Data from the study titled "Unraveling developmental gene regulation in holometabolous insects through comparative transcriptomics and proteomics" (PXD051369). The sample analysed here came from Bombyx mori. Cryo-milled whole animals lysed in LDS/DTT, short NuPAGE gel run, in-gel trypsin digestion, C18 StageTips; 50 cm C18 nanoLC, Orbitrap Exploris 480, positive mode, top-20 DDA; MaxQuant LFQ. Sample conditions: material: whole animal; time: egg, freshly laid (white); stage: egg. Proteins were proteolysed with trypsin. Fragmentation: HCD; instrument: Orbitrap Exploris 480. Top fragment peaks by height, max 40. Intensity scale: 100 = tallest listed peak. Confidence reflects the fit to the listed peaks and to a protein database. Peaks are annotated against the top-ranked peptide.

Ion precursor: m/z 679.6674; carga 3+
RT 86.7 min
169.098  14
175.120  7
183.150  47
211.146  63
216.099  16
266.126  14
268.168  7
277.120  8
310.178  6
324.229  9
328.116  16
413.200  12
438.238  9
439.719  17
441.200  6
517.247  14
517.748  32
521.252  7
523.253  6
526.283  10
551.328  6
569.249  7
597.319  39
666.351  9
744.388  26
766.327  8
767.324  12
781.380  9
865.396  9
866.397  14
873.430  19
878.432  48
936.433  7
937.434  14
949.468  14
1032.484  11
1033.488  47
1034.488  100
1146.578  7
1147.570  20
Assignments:
mz,ion
310.178,y2 +YK
438.238,y3 +Q
551.328,y4 +I
666.351,y5 +D
781.380,y6 +D
878.432,y7 +P
439.719,y7++
949.468,y8 +A
266.126,b2 +HQ
413.200,b3 +F
526.283,b4 +L
597.319,b5 +A
744.388,b6 +F
873.430,b7 +E
937.434,b16-NH3++
328.116,PDD internal
441.200,PDDI internal
Peptide matches:
1. HQFLAFESQAPDDIQYK: confident
PTMs: none
Elemental formula: C93H133N23O29
Calculated mass: 2035.9640 Da
Precursor mass error: +8.1 ppm
Share of listed intensity explained: 37%
Backbone bonds with an ion: 13 of 16
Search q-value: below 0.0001
Source protein: Uncharacterized protein (A0A8R2C9S3)
Protein positions: 8-24
Observed mass: 2035.980 Da